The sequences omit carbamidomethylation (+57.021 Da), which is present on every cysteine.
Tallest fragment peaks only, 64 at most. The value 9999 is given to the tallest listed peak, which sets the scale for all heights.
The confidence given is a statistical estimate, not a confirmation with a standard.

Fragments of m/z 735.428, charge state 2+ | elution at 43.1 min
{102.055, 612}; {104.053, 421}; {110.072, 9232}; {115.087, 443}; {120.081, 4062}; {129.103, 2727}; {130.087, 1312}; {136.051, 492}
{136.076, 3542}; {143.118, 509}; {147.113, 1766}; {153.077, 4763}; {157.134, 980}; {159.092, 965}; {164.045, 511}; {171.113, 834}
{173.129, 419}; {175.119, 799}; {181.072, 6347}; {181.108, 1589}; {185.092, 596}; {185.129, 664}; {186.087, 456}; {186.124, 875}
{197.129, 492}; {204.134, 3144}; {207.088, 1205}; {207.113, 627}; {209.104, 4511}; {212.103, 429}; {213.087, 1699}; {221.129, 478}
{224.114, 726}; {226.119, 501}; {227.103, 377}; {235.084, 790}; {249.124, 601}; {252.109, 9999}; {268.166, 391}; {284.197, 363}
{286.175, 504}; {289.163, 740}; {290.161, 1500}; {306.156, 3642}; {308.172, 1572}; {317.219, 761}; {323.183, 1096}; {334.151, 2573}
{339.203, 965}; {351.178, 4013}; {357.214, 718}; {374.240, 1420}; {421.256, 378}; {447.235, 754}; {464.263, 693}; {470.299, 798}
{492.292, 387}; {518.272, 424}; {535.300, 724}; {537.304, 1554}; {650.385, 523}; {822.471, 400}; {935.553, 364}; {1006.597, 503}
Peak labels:
110.07 → Imm-H
129.10 → y1-H2O
130.09 → y1-NH3
136.08 → Imm-Y
143.12 → internal AV-CO
147.11 → y1
153.08 → a1
157.13 → internal IA-CO
171.11 → internal AV
181.07 → b1
185.13 → internal IA
186.12 → y2-H2O
204.13 → y2
224.11 → a2
252.11 → b2
268.17 → internal ALT-H2O
284.20 → internal AVI
286.18 → internal ALT
317.22 → y3
323.18 → a3
351.18 → b3
357.21 → y4-NH3
374.24 → y4
464.26 → b4
535.30 → b5
537.30 → y5
650.39 → y6
822.47 → y8
935.55 → y9
1006.60 → y10
Leading candidate: [+43.0058]-HAVIALTAIYGIGK, probability 90%
Modified residues: carbamylation on the N-terminus
Formula: C68H112N18O18
Theoretical neutral mass: 1468.8402 Da
Cleavages seen: 12 of 13
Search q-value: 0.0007
Taxon: Vibrio anguillarum
Measured neutral mass: 1468.841 Da
Order taken from the database: T7-A8

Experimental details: Sample source (organism): Vibrio anguillarum. Peptides were produced with trypsin as the protease. Tandem mass spectra were obtained on Q Exactive by means of HCD fragmentation.